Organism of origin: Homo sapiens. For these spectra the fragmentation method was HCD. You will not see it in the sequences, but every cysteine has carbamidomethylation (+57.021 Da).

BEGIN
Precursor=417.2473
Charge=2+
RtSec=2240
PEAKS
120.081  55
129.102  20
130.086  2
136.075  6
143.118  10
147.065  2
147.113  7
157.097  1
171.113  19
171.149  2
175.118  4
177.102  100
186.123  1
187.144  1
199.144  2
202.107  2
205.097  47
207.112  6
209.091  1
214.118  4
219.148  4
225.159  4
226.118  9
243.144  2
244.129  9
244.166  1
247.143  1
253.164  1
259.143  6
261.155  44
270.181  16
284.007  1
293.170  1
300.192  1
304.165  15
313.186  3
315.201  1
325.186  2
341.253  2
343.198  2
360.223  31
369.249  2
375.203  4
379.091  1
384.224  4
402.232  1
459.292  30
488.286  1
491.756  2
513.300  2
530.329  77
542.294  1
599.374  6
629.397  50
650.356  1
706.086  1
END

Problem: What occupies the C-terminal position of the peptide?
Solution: The residue is lysine (K).

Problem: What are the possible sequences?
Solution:
* GFVAVVNK: almost certain, 99%

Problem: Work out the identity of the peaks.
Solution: y1 = 147.113, y2 = 261.155, y3 = 360.223, y4 = 459.292, y5 = 530.329, y6 = 629.397, y6^2 = 315.201, b2 = 205.097, b3 = 304.165, b4 = 375.203, y1-H2O = 129.102, y1-NH3 = 130.086, y2-H2O = 243.144, y2-NH3 = 244.129, y3-NH3 = 343.198, y5-NH3 = 513.300, a2 = 177.102, int VA-CO = 143.118, int VA = 171.113, int VV-CO = 171.149, int VN-CO = 186.123, int VV = 199.144, int VN = 214.118, int FV-CO = 219.148, int FV = 247.143, int VAV = 270.181, int VVN = 313.186, int VAVV = 369.249, int AVVN = 384.224, imm F = 120.081

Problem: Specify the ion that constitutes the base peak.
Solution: m/z 177.102 is due to a2, that is, the first 2 residues (GF), charge 1+, minus CO.

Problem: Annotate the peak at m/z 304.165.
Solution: The peak at m/z 304.165 is assigned to b3, which represents the first 3 residues (GFV), charge 1+.